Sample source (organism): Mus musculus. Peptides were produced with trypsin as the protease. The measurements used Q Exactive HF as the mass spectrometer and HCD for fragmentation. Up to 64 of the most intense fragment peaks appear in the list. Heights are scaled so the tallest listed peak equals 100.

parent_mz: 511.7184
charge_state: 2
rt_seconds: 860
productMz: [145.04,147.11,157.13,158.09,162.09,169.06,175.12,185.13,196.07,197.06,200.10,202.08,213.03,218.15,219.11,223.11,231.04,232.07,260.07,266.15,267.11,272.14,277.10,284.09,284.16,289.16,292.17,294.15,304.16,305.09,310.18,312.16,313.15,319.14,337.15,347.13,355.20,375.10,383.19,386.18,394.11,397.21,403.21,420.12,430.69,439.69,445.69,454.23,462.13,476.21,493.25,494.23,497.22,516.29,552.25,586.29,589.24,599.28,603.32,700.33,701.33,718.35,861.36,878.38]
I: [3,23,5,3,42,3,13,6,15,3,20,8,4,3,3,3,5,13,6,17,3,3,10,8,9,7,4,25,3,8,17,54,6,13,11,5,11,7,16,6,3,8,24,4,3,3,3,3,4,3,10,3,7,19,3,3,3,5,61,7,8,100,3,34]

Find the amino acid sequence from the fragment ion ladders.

A precursor at m/z 511.7184 with charge 2+ means a neutral mass of 1021.422 Da.

Start at 19.018 (water plus a proton) and follow the y series from the C-terminus:
y1 175.12: +156.10 = R
y2 289.16: +114.04 = N
y3 403.21: +114.05 = N
y4 516.29: +113.08 = L/I
y5 603.32: +87.03 = S
y6 718.35: +115.03 = D
y7 878.38: +160.03 = C(+57.02)
Step from the final y ion to the whole peptide (MH+): 144.05 = S with the terminal +57.02

The b series is read from the N-terminus and starts from a proton (1.007):
b ion 305.09: +304.08 = a gap, left open
b ion 420.12: +115.03 = D

The matching sequence is (cam)-SC(cam)DSLNNR, which has a calculated mass of 1021.425 Da. These steps cannot tell L from I.

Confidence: 0.85
Peaks accounted for: 175.12 -> y1 | 289.16 -> y2 | 403.21 -> y3 | 516.29 -> y4 | 603.32 -> y5 | 718.35 -> y6 | 878.38 -> y7 | 439.69 -> y7^2+ | 305.09 -> b2 | 420.12 -> b3 | 158.09 -> y1-17 | 272.14 -> y2-17 | 386.18 -> y3-17 | 586.29 -> y5-17 | 700.33 -> y6-18 | 701.33 -> y6-17 | 861.36 -> y7-17 | 430.69 -> y7-18^2+ | 277.10 -> a2